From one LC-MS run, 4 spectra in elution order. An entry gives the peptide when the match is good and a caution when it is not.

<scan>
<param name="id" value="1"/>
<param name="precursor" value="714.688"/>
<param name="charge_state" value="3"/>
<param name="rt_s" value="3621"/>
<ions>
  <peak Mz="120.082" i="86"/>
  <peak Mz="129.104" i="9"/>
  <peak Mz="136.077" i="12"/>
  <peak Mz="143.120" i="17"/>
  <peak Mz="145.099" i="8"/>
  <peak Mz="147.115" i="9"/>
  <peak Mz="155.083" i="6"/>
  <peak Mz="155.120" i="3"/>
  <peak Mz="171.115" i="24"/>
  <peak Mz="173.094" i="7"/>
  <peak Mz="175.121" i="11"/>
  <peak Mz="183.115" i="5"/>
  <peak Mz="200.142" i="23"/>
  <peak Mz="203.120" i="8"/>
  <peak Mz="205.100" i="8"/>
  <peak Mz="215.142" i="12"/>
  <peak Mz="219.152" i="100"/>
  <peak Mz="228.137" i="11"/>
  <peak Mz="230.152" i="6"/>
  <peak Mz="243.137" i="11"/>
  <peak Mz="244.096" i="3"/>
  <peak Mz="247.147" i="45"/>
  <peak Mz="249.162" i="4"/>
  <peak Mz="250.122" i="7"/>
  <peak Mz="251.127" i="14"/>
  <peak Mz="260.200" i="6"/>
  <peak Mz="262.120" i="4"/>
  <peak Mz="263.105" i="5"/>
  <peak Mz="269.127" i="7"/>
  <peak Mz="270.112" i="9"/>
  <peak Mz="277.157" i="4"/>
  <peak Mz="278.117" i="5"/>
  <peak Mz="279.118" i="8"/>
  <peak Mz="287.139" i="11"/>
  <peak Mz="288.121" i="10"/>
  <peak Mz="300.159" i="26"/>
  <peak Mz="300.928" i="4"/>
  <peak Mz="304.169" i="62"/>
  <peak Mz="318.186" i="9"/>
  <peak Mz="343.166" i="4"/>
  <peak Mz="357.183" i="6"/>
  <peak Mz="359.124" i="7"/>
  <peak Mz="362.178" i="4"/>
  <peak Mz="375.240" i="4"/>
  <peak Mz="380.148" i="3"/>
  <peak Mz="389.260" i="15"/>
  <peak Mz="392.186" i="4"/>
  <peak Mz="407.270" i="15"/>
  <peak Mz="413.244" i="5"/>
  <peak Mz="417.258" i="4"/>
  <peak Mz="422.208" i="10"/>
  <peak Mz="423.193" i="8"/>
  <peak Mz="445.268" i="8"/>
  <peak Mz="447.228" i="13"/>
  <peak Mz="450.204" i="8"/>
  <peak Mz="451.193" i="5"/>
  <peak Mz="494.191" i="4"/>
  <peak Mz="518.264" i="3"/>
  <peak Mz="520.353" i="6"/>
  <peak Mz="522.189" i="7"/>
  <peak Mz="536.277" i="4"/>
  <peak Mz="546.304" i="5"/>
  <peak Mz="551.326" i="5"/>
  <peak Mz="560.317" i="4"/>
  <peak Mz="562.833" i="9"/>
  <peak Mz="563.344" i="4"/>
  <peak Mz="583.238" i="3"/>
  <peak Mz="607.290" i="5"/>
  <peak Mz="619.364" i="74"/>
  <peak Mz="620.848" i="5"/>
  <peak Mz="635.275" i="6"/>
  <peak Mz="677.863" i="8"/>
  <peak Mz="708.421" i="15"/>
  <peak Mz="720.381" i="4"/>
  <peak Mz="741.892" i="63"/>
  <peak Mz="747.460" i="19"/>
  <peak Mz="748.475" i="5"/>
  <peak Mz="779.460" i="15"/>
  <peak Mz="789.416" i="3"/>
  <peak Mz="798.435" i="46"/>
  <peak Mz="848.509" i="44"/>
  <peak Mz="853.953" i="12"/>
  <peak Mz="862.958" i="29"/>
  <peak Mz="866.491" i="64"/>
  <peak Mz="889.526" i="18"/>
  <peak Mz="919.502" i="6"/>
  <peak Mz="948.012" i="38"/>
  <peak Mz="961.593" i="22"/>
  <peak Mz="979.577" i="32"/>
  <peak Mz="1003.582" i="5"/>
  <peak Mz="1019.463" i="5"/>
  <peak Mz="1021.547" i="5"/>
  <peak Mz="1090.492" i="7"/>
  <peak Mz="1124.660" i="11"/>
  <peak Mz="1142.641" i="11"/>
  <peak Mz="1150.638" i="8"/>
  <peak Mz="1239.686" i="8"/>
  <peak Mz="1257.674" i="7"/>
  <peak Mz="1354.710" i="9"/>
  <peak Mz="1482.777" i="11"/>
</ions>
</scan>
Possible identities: not identified
Precursor neutral mass: 2141.042 Da

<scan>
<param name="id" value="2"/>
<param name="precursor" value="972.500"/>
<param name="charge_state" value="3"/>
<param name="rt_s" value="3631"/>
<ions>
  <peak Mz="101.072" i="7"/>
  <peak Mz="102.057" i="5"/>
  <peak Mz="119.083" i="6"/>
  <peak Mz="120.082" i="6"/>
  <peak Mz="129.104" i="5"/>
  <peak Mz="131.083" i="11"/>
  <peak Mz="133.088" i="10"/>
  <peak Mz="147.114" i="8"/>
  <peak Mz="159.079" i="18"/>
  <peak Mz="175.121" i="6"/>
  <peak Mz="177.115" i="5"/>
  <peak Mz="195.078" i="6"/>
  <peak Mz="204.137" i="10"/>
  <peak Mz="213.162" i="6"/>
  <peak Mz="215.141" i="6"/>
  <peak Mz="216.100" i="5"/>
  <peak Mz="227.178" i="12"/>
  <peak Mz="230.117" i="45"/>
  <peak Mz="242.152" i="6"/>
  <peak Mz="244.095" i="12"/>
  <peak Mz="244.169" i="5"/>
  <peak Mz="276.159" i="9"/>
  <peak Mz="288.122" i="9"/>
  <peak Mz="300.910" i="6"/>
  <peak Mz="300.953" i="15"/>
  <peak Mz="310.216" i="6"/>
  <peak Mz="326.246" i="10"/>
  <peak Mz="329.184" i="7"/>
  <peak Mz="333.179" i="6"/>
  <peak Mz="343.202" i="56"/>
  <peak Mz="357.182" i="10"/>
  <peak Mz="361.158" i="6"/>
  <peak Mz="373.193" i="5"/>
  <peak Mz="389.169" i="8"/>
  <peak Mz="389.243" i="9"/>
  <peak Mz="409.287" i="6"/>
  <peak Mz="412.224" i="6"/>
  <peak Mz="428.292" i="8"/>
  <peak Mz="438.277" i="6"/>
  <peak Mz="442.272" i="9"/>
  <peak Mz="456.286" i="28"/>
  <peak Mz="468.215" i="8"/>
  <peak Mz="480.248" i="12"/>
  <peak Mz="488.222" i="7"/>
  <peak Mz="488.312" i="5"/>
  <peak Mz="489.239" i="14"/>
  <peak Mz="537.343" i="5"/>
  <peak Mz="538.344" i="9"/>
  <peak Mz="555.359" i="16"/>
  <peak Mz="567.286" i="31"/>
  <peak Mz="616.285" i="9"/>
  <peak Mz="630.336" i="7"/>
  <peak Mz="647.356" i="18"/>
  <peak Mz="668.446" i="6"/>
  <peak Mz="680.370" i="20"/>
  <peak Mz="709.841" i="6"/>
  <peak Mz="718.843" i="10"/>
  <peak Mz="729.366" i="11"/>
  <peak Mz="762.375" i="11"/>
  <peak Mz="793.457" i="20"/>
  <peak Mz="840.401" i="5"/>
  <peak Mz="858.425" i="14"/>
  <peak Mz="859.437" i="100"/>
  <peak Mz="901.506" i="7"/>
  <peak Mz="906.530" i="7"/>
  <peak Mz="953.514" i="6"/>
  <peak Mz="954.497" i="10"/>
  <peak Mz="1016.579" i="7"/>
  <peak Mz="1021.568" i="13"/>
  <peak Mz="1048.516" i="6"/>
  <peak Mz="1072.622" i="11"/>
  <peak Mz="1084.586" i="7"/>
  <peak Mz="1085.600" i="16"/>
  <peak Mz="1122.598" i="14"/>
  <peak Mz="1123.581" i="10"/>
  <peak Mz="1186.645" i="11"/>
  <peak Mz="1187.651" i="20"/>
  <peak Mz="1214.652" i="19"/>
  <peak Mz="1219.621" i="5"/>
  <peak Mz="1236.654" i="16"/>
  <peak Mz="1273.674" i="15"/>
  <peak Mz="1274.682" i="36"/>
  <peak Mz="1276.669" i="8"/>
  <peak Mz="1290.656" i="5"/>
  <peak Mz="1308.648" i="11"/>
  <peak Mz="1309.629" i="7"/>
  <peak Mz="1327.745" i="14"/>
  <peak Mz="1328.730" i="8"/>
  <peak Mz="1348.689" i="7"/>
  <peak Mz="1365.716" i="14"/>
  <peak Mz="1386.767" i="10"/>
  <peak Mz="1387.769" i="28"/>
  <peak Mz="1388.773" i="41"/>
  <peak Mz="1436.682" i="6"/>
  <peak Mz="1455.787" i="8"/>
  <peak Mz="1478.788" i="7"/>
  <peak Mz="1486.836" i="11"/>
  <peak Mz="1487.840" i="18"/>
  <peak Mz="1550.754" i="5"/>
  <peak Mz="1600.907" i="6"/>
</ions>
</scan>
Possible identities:
* SAETPSAHIDLGEQLENTDILLSFEGK selected as M+1 (99%)
Precursor neutral mass: 2914.478 Da (M+1 peak)
Peak assignments: y1+ = 147.114, y2+ = 204.137, y3+ = 333.179, y4+ = 480.248, y5+ = 567.286, y6+ = 680.370, y7+ = 793.457, y8+ = 906.530, y9+ = 1021.568, y10+ = 1122.598, y11+ = 1236.654, y12+ = 1365.716, y13+ = 1478.788, y17++ = 953.514, b2+ = 159.079, b3+ = 288.122, b4+ = 389.169, b14+ = 1436.682, b14++ = 718.843, y1-H2O+ = 129.104, y11-NH3+ = 1219.621, y12-NH3+ = 1348.689, y15-H2O++ = 859.437, b5-H2O+ = 468.215, b14-H2O++ = 709.841, a2+ = 131.083, int LEN = 357.182, imm(Q) = 101.072, imm(E) = 102.057, imm(F) = 120.082

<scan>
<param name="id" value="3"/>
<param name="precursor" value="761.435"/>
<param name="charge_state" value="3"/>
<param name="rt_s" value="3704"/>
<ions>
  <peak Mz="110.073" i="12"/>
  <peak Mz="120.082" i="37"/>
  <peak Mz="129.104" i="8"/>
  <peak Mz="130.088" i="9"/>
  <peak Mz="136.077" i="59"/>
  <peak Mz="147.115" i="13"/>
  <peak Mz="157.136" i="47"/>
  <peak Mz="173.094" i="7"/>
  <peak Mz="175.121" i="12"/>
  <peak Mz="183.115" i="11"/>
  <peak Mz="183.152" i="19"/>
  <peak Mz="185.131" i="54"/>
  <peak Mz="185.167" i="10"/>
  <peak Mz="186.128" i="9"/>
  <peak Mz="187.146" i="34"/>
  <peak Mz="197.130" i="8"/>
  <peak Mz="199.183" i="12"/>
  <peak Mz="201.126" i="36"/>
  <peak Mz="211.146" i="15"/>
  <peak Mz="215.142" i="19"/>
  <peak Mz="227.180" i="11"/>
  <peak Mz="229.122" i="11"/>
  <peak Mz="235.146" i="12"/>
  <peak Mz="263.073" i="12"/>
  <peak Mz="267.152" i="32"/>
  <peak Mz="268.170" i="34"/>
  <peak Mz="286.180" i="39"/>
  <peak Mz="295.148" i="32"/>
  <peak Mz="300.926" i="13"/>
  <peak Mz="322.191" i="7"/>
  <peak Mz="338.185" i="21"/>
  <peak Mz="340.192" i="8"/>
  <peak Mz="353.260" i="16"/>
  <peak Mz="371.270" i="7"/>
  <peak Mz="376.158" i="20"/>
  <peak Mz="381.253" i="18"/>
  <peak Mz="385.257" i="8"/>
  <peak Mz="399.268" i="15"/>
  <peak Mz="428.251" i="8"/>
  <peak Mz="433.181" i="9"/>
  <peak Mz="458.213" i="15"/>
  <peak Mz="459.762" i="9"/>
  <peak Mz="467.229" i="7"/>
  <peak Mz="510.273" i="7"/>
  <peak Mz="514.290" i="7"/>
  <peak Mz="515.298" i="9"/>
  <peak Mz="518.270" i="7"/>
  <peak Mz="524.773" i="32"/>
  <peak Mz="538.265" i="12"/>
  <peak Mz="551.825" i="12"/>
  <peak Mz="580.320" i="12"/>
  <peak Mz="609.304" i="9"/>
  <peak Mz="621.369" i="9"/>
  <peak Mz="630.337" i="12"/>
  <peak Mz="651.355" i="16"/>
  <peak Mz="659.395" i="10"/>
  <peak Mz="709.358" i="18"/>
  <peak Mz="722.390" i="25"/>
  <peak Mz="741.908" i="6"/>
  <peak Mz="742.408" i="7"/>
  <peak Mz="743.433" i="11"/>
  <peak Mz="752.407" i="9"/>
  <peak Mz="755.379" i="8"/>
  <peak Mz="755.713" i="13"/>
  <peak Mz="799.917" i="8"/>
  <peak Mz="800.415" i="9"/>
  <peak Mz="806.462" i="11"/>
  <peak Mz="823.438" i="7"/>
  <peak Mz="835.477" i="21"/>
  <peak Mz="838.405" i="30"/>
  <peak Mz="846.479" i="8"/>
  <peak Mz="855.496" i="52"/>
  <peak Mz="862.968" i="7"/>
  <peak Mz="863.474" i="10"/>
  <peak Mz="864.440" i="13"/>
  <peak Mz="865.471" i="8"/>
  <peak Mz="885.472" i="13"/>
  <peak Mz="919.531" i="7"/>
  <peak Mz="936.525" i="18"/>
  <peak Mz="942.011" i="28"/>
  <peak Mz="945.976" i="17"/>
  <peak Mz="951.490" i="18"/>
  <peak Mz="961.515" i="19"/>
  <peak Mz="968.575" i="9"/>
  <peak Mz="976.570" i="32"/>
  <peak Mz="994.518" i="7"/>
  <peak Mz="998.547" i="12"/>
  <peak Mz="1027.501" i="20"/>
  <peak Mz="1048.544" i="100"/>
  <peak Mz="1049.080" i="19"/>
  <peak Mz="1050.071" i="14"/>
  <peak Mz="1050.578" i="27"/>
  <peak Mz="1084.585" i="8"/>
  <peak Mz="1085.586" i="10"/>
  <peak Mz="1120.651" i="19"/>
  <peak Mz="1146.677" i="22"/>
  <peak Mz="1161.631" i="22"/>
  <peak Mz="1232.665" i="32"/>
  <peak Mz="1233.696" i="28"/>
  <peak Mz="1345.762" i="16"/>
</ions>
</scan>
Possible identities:
* LATILTDAHLALPLEEIEYR selected as M+1 (99%)
Precursor neutral mass: 2281.283 Da (M+1 peak)
Peak assignments: y1+ = 175.121, y2+ = 338.185, y3+ = 467.229, y4+ = 580.320, y5+ = 709.358, y6+ = 838.405, y7+ = 951.490, y8+ = 1048.544, y8++ = 524.773, y9+ = 1161.631, y10+ = 1232.665, y11+ = 1345.762, y12++ = 741.908, y15++ = 885.472, y16++ = 942.011, y17++ = 998.547, y18++ = 1049.080, y19++ = 1084.585, b2+ = 185.131, b3+ = 286.180, b4+ = 399.268, b9+ = 936.525, b11+ = 1120.651, b3-H2O+ = 268.170, b4-H2O+ = 381.253, b9-H2O++ = 459.762, b11-H2O++ = 551.825, a2+ = 157.136, a4+ = 371.270, int AT = 173.094, int LP-CO = 183.152, int TI-CO = 187.146, int TI-H2O = 197.130, int IL-CO = 199.183, int LP = 211.146, int TI = 215.142, int IL = 227.180, int AHL = 322.191, int PLE = 340.192, imm(H) = 110.073, imm(Y) = 136.077, y12++ iso1 = 742.408

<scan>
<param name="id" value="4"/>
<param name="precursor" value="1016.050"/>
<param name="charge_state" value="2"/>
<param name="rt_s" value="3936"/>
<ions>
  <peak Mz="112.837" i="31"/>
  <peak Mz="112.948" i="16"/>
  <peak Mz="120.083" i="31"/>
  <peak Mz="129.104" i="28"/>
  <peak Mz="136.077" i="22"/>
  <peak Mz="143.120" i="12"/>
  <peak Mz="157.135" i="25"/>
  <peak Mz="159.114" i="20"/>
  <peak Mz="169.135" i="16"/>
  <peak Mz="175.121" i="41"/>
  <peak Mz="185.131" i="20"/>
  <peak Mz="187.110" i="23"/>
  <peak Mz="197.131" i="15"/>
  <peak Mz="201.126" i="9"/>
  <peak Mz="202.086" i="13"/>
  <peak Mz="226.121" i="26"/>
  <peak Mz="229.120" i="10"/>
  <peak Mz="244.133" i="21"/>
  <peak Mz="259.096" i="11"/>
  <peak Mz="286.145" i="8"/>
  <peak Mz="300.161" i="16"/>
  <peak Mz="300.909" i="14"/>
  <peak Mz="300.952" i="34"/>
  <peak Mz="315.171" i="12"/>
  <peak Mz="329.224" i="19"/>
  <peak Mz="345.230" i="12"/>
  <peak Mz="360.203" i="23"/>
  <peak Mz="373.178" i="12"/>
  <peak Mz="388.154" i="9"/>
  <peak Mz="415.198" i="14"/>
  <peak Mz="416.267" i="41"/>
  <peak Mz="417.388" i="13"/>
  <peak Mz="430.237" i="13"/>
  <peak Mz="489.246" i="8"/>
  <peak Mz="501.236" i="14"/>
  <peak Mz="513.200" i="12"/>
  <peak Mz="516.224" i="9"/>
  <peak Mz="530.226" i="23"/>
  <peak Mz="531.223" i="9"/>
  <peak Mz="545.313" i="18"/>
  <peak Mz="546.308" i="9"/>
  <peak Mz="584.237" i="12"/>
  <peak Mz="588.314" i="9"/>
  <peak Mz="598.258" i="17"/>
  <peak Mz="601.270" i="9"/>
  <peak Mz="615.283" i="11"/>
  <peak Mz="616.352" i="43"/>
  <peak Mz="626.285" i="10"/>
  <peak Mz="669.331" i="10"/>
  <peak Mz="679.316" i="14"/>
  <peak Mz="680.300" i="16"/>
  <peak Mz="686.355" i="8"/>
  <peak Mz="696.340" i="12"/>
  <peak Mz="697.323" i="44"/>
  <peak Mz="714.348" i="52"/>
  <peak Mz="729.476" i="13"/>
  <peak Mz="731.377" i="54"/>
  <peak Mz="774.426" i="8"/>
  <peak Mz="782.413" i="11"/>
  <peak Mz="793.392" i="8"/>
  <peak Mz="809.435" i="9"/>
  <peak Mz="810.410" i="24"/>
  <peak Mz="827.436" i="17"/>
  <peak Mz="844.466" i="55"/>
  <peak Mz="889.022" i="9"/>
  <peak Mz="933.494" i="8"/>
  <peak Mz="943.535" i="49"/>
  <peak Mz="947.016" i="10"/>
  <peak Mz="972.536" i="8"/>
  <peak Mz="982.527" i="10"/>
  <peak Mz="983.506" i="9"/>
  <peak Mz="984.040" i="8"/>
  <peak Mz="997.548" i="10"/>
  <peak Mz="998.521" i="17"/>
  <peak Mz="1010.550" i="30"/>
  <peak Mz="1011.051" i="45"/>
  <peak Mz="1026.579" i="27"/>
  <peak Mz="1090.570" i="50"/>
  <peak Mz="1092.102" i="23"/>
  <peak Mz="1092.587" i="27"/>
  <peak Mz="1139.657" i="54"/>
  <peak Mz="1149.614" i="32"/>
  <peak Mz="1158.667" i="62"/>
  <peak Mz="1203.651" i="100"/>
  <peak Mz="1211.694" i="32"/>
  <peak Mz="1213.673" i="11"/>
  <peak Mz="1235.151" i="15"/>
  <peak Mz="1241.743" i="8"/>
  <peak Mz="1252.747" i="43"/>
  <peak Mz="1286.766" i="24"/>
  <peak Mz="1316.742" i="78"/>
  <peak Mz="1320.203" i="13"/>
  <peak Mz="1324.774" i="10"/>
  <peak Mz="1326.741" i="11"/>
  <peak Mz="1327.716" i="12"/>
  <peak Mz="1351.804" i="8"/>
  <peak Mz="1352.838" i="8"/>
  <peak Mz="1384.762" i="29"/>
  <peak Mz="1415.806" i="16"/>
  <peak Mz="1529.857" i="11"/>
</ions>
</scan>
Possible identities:
* AIDNSNVILM[+15.9949]VIDAEAGIR selected as M+1 (99%)
Precursor neutral mass: 2030.085 Da (M+1 peak)
Peak assignments: y1+ = 175.121, y3+ = 345.230, y4+ = 416.267, y5+ = 545.313, y6+ = 616.352, y7+ = 731.377, y8+ = 844.466, y9+ = 943.535, y10+ = 1090.570, y11+ = 1203.651, y12+ = 1316.742, y13+ = 1415.806, y14+ = 1529.857, b2+ = 185.131, b3+ = 300.161, b5+ = 501.236, b6+ = 615.283, b7+ = 714.348, b8+ = 827.436, y10-CH4SO+ = 1026.579, y11-CH4SO+ = 1139.657, y12-CH4SO+ = 1252.747, y13-CH4SO+ = 1351.804, b6-NH3+ = 598.258, b7-H2O+ = 696.340, b7-NH3+ = 697.323, b8-H2O+ = 809.435, b8-NH3+ = 810.410, a2+ = 157.135, a7+ = 686.355, int LM[+15.9949]V = 360.203, int NSNV = 415.198

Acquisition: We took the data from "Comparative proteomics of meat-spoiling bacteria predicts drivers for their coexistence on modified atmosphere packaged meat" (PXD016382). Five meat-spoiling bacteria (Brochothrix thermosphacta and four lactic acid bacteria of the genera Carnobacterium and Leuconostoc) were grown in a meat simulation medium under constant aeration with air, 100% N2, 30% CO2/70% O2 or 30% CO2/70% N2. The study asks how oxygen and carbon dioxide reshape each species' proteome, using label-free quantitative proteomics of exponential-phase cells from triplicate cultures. The sample: material: bacterial cells; medium: meat simulation medium; time: exponential growth phase. Enzyme used for proteolysis: trypsin. The instrument in this experiment was Q Exactive HF-X; ions were fragmented by HCD.